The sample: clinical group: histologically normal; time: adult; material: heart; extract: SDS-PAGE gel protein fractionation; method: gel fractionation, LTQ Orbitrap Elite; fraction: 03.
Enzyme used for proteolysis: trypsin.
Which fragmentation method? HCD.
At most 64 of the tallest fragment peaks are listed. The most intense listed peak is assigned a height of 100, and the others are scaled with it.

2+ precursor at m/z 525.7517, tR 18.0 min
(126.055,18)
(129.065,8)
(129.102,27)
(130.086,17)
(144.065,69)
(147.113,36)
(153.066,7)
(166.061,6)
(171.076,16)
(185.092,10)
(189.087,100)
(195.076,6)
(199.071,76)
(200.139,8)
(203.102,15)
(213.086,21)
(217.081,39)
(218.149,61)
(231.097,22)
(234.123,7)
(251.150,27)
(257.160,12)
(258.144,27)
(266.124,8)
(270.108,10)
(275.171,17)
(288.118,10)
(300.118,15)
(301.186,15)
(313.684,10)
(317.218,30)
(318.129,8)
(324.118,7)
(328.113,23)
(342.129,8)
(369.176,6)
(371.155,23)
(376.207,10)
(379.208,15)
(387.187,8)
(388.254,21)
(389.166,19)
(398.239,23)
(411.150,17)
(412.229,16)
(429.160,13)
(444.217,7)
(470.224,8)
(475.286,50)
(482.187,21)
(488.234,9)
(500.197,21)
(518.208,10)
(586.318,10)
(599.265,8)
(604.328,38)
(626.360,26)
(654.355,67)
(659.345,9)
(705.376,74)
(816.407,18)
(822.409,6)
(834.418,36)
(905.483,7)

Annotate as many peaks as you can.
y1-H2O 129.102 | y1-NH3 130.086 | y1 147.113 | a2 189.087 | b2-H2O 199.071 | y2-H2O 200.139 | int(TE-CO) 203.102 | int(TE-H2O) 213.086 | b2 217.081 | y2 218.149 | int(TE) 231.097 | int(SAV) 258.144 | int(ESA-H2O) 270.108 | int(ESA) 288.118 | y3 317.218 | a3 318.129 | b3-H2O 328.113 | int(ESAV) 387.187 | y4 388.254 | int(TESA) 389.166 | b4-H2O 429.160 | y5 475.286 | y6-H2O 586.318 | y6 604.328 | y7 705.376 | y8-H2O 816.407 | y8 834.418

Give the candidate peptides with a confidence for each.
DTETESAVAK
Certainty: 99%